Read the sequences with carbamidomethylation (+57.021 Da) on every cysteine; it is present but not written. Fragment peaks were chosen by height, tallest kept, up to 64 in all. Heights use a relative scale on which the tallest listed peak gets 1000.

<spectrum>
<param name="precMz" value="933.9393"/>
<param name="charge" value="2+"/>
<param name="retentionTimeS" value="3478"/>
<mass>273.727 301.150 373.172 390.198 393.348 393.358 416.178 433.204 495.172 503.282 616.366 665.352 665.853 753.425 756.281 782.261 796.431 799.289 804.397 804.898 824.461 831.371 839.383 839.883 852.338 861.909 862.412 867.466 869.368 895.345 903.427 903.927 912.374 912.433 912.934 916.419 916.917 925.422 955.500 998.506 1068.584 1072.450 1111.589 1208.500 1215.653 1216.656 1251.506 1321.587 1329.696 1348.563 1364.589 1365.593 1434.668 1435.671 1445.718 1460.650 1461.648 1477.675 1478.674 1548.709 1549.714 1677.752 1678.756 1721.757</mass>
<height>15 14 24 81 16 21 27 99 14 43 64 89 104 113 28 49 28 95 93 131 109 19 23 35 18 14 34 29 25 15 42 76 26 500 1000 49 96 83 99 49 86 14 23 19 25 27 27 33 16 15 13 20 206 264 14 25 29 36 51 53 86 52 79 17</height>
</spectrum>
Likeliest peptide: [+43.0058]-TDYDNFLMAHLINEK
Assignment confidence: 80%
Fragment annotation:
* 373.172 = y3-NH3
* 390.198 = y3
* 503.282 = y4
* 616.366 = y5
* 665.352 = y11 2+
* 665.853 = y11 2+ isotope
* 753.425 = y6
* 782.261 = b6-NH3
* 799.289 = b6
* 804.397 = y13 2+
* 804.898 = y13 2+ isotope
* 824.461 = y7
* 861.909 = y14 2+
* 895.345 = b7-NH3
* 912.374 = b7
* 925.422 = prec-NH3 2+
* 955.500 = y8
* 1068.584 = y9
* 1215.653 = y10
* 1216.656 = y10 isotope
* 1251.506 = b10
* 1329.696 = y11
* 1364.589 = b11
* 1365.593 = b11 isotope
* 1460.650 = b12-NH3
* 1461.648 = b12-NH3 isotope
* 1477.675 = b12
* 1478.674 = b12 isotope

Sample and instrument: The sample originates from Mus musculus. Sample details: genotype: humanized sickle cell disease (Townes); material: urinary exosomes. Enzyme: trypsin. The mass spectrometer used was LTQ Orbitrap, with CID as the fragmentation method.